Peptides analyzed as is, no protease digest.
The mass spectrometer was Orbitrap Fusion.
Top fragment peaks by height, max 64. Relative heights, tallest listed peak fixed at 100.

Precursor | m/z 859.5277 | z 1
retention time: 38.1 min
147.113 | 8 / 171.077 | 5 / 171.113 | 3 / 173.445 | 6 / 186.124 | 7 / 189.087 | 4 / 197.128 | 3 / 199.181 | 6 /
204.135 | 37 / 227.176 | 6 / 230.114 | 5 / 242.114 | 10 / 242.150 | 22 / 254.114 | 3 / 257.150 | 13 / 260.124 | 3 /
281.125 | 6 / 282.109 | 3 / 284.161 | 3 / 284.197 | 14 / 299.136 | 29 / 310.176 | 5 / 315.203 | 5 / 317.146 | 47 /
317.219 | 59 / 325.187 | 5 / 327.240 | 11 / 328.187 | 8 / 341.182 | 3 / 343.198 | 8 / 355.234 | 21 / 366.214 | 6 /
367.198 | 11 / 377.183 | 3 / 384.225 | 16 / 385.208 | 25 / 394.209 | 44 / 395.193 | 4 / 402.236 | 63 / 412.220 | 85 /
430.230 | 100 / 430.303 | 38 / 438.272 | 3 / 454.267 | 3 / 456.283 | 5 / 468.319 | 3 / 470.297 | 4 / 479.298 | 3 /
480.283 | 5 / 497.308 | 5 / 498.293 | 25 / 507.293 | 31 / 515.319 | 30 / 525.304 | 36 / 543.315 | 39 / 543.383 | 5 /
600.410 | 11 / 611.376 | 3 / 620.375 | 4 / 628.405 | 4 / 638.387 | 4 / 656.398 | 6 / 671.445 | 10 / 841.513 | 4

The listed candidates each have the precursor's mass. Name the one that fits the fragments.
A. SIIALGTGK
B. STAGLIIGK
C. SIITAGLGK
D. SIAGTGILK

Final answer: B, STAGLIIGK. Series b and y, matched ions: 3 for A, 13 for B, 5 for C and 3 for D.

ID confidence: 99%
Fragment ions:
- 147.113: y1+
- 204.135: y2+
- 317.219: y3+
- 430.303: y4+
- 543.383: y5+
- 600.410: y6+
- 671.445: y7+
- 189.087: b2+
- 260.124: b3+
- 317.146: b4+
- 430.230: b5+
- 543.315: b6+
- 656.398: b7+
- 186.124: y2-H2O+
- 299.136: b4-H2O+
- 412.220: b5-H2O+
- 525.304: b6-H2O+
- 638.387: b7-H2O+
- 402.236: a5+
- 515.319: a6+
- 628.405: a7+
- 841.513: precursor-H2O+
- 171.113: internal GL
- 199.181: internal LI-CO
- 227.176: internal LI
- 230.114: internal TAG
- 242.150: internal AGL
- 284.197: internal GLI
- 343.198: internal TAGL
- 355.234: internal AGLI